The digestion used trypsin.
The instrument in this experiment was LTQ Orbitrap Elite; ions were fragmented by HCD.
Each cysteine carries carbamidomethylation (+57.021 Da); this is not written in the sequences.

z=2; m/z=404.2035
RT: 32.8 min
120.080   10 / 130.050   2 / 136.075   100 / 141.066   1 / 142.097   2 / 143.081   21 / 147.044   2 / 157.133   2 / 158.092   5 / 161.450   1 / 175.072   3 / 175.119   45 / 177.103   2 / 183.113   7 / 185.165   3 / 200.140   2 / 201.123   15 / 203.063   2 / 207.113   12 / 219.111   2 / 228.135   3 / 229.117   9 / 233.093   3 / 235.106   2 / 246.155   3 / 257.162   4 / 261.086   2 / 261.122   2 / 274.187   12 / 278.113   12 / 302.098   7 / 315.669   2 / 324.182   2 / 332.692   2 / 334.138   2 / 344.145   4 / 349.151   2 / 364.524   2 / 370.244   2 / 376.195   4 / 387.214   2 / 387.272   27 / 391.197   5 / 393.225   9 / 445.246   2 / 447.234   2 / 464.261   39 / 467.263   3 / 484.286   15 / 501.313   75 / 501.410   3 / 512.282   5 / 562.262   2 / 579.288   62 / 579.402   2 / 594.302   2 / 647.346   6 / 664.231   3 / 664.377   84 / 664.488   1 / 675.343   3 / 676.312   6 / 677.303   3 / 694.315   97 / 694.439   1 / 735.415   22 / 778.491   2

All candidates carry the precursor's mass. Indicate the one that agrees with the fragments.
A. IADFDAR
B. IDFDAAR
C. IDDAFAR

IDDAFAR, choice C. Matched b and y ions: 4 for A, 6 for B and 8 for C.

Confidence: 99%
Ions assigned:
- 120.080: immonium F
- 158.092: y1-NH3
- 175.119: y1
- 201.123: a2
- 229.117: b2
- 246.155: y2
- 302.098: int DDA
- 334.138: int DAF
- 344.145: b3
- 376.195: y3-NH3
- 393.225: y3
- 447.234: y4-NH3
- 464.261: y4
- 579.288: y5
- 694.315: y6